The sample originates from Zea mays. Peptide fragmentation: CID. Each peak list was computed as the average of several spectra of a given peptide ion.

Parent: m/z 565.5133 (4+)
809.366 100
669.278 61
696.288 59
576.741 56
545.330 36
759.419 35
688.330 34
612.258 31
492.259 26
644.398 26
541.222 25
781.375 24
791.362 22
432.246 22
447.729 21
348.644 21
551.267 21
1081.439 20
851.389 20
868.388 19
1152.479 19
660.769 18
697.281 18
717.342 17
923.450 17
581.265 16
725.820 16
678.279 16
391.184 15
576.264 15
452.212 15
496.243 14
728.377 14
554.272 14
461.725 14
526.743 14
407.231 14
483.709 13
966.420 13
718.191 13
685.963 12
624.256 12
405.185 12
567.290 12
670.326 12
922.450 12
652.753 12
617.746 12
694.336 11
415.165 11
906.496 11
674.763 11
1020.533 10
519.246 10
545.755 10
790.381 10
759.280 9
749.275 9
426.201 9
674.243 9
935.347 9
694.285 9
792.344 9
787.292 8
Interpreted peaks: y4 at 551.267, y5 at 688.330, y6 at 851.389, y6 2+ at 426.201, y7 at 966.420, y7 2+ at 483.709, y8 at 1081.439, y8 2+ at 541.222, y9 at 1152.479, y9 2+ at 576.741, y10 2+ at 612.258, y11 2+ at 669.278, y12 2+ at 725.820, b4 at 452.212, b5 at 581.265, b6 at 696.288, b6 2+ at 348.644, b7 at 809.366, b7 2+ at 405.185, b8 at 922.450, b8 2+ at 461.725, b10 2+ at 554.272, y5-H2O at 670.326, y11-NH3 2+ at 660.769, b6-H2O at 678.279, b7-H2O at 791.362, b7-NH3 at 792.344, b10-NH3 2+ at 545.755, a7 at 781.375, b6 13C at 697.281
First choice: GKEHEDLLNAADDYHFQEK
Est. probability: 99%
Could also be: nothing close
Molecular formula: C98H143N27O35